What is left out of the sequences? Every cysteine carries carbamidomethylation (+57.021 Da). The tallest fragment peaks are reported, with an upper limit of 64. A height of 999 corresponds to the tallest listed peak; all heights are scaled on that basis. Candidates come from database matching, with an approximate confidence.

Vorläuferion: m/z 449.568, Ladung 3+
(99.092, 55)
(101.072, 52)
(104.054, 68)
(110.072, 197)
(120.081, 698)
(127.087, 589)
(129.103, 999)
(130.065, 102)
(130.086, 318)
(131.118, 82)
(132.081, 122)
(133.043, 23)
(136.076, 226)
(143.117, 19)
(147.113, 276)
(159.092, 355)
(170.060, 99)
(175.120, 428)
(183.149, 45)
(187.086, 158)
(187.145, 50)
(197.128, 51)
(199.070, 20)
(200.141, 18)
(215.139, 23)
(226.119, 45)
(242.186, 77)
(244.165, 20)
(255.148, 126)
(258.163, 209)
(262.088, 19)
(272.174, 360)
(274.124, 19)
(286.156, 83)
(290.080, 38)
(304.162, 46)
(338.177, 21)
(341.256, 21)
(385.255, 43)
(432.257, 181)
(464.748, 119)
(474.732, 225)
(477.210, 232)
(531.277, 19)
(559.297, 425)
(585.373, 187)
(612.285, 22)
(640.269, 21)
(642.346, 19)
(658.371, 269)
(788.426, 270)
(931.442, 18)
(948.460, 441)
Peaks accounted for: y1 +R (175.120), y2 +E (304.162), y3 +K (432.257), y6 +ENI (788.426), y7 +C (948.460), y7(2+) (474.732), y8(2+) +I (531.277), b2 +VW (286.156), y7-17 (931.442), a2 (258.163), immonium C(cam) (133.043), immonium W (159.092)
What it could be:
  VWICENIKER (almost certain)
Monoisotopic mass: 1345.6813 Da | Bonds covered: 6 of 9 | Precursor neutral mass: 1345.682 Da | Order taken from the database: V1-W2, E5-I7

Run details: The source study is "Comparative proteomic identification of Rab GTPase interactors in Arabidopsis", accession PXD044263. Organism of origin: Arabidopsis thaliana. Experimental condition: strain: Col-0; material: roots; treatment: naphthyl acetic acid; dose: 5 µM; time: 3 days after treatment (17 days growth); medium: 0.3x Murashige and Skoog, 1% sucrose, liquid; extract: anti-GFP co-immunoprecipitation of crosslinked microsomes. Proteolytic enzyme: trypsin. Instrument | Q Exactive.